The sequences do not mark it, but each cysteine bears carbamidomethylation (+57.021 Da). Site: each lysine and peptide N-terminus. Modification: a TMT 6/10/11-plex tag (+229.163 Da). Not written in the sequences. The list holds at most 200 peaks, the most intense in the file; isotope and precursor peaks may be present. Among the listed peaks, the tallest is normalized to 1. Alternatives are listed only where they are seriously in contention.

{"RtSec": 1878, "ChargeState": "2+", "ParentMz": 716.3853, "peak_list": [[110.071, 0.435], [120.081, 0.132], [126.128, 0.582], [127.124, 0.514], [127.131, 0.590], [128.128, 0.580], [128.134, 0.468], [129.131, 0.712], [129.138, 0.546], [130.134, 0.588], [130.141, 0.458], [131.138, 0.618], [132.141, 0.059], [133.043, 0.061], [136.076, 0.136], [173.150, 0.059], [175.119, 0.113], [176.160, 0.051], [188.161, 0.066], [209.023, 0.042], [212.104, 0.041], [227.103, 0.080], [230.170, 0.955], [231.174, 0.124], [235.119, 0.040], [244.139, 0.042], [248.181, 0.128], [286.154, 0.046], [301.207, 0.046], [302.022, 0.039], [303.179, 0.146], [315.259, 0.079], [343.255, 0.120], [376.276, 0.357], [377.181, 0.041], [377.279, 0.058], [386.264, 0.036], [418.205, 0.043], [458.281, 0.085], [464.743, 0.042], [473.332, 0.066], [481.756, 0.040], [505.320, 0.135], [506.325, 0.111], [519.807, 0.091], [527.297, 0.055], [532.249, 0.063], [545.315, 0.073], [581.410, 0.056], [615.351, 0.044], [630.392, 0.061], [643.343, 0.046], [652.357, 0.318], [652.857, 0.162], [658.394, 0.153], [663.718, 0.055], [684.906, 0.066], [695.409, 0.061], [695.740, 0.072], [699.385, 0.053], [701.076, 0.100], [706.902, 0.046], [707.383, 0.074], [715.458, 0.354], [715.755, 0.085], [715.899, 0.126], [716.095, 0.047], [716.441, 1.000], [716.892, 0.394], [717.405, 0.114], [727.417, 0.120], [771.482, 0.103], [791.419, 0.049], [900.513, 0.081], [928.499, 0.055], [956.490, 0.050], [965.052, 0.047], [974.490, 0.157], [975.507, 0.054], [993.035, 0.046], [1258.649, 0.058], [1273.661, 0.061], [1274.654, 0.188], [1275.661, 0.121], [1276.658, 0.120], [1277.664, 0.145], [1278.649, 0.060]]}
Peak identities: y2 +RQ 303.179; y3 +D 418.205; y4 +N 532.249; y8 974.490; b1 +I 343.255; b2 +D 458.281; b3 +S 545.315; b4 +L 658.394; b5 +L 771.482; b6 +E 900.513; b9++ +NDR 643.343; y2-NH3 286.154; y8-H2O 956.490; b3-H2O 527.297; a1 315.259; prec-H2O++ 707.383; intact tag 230.170; reporter ion 126.128; reporter ion 127.124; reporter ion 127.131; reporter ion 128.128; reporter ion 128.134; reporter ion 129.131; reporter ion 129.138; reporter ion 130.134; reporter ion 130.141; reporter ion 131.138; reporter ion isotope 132.141; intact tag isotope 231.174
Candidates, best first: {"IDSLLENDRQ": 0.99}
Precursor error: -0.5 ppm
Cleavages seen: 9 of 9
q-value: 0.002
Source protein: Clusterin (CLU, P10909)
Precursor neutral mass: 1430.756 Da
Stretches of unproven order: none

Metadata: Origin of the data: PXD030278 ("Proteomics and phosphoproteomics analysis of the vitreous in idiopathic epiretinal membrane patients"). The sample was prepared from Homo sapiens. The study characterizes the vitreous proteome and phosphoproteome of patients with idiopathic epiretinal membrane, compared with patients with idiopathic macular hole as controls, to find fibrosis-related biomarkers and therapeutic targets. Samples were TMT-labelled and pooled, with parallel reaction monitoring used for verification. Vitreous lysed with protease and phosphatase inhibitors, acetone-precipitated, trypsin-digested, TMT-labelled, high-pH RP fractionated into 9 fractions, IMAC phosphopeptide enrichment; nanoLC-MS/MS on Orbitrap Exploris 480 with FAIMS, DDA HCD. Sample conditions: material: vitreous humor. Digestion: trypsin. Note that the data were acquired on Orbitrap Exploris 480 with HCD fragmentation.